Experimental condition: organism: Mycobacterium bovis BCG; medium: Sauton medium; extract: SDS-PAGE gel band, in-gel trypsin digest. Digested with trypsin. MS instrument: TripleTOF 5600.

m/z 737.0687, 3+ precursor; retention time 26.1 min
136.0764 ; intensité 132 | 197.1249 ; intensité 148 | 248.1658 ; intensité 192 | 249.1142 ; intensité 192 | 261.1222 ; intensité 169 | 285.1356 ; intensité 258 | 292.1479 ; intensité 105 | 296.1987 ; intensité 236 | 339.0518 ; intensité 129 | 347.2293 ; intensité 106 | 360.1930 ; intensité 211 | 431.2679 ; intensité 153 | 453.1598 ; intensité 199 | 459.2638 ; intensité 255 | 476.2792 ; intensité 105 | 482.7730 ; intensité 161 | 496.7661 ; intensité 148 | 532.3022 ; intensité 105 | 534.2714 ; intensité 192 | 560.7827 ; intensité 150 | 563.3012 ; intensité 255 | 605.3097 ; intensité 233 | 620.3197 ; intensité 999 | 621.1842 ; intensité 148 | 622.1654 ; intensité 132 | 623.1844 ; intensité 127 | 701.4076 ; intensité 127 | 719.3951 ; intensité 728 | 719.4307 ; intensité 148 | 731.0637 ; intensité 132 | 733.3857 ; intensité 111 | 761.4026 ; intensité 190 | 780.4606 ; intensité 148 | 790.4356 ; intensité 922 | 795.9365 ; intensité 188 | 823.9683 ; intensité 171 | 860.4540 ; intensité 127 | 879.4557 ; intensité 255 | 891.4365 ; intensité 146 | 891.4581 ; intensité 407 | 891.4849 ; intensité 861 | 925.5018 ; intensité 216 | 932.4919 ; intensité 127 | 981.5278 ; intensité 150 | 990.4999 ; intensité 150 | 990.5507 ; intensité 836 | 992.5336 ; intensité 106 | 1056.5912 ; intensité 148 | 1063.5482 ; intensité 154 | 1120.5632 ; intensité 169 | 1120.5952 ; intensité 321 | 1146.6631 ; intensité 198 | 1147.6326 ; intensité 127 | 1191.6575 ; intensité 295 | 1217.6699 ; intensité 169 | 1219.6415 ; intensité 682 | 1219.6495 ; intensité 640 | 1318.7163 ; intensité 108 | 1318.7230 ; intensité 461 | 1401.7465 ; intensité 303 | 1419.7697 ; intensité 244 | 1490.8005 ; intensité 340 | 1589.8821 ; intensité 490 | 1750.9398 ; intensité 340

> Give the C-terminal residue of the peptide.
K = lysine.

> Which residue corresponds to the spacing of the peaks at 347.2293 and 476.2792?
Difference 129.0499, in line with glutamate (E) (residue mass 129.0426).

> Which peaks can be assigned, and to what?
y6 = 620.3197, y8 = 790.4356, y9 = 891.4849, y10 = 990.5507, y7 = 719.3951, b12 = 1219.6495, b16 = 1589.8821, b15 = 1490.8005, y18 = 1750.9398, b14-H2O = 1401.7465, a12 = 1191.6575, b4 = 459.2638, y5 = 563.3012, b14 = 1419.7697, internal PVV = 296.1987, internal PGHEIA = 605.3097, y19^2+ = 925.5018, b3 = 360.1930, internal PGHEI = 534.2714, b2 = 261.1222, b11 = 1120.5632, y13 = 1217.6699, b10 = 1063.5482, a4 = 431.2679, b11^2+ = 560.7827, b20^2+ = 981.5278, b9^2+ = 496.7661, Y immonium = 136.0764, precursor-H2O^3+ = 731.0637, b13 = 1318.7163, b9 = 992.5336, y3 = 347.2293, y4 = 476.2792

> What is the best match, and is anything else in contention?
  YPVVPGHEIAGVVTAVGSEVTK, 0.99

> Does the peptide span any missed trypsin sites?
No.

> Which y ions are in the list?
y3, y4, y5, y6, y7, y8, y9, y10, y13, y18 and y19.